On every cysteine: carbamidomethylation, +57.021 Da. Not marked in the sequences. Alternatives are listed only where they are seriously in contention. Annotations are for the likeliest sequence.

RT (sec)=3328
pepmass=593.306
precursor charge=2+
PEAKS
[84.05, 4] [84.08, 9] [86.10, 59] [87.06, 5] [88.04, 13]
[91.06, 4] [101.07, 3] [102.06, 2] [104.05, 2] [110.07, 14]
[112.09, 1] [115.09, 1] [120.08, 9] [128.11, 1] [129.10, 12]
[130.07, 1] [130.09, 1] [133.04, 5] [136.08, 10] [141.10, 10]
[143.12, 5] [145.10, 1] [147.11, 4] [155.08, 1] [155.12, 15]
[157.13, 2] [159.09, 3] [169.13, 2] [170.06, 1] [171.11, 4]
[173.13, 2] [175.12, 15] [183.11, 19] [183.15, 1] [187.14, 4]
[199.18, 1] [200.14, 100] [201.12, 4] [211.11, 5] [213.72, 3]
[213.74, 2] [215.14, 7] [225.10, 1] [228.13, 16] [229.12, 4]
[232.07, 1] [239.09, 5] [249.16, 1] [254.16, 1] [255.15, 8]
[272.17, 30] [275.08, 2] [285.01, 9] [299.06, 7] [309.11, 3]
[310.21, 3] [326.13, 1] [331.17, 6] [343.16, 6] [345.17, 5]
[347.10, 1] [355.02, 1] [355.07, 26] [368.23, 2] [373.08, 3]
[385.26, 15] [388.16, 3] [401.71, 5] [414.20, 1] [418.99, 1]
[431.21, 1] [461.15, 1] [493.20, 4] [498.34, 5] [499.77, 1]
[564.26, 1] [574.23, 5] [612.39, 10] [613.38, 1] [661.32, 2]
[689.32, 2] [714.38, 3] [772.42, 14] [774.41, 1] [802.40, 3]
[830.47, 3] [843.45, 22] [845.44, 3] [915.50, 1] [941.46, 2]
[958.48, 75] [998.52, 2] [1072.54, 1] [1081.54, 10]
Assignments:
  175.12 y1
  272.17 y2
  385.26 y3
  498.34 y4
  612.39 y5
  772.42 y6
  843.45 y7
  958.48 y8
  228.13 b2
  343.16 b3
  414.20 b4
  574.23 b5
  255.15 y2-NH3
  368.23 y3-NH3
  941.46 y8-NH3
  211.11 b2-NH3
  326.13 b3-NH3
  87.06 a1
  200.14 a2
  201.12 ID-CO internal
  229.12 ID internal
  232.07 AC internal
  275.08 CN internal
  347.10 DAC internal
  388.16 CNI internal
  461.15 DACN internal
  86.10 imm(L/I)
  88.04 imm(D)
  112.09 imm(R-NH3)
  133.04 imm(C(cam))
Candidates: {"NIDACNILPR": "very strong, 99%"}
Calculated mass: 1184.5972 Da; Explained intensity: 61%; Taxon: Dreissena polymorpha; Residues whose order the peaks leave open: N1-I2

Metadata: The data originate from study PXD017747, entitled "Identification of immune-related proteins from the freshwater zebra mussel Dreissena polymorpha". The sample material stems from Dreissena polymorpha. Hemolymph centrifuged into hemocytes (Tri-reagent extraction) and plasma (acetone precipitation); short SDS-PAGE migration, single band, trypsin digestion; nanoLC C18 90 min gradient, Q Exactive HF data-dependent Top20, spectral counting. The enzyme used for digestion was trypsin. Note that the instrument was Q Exactive HF.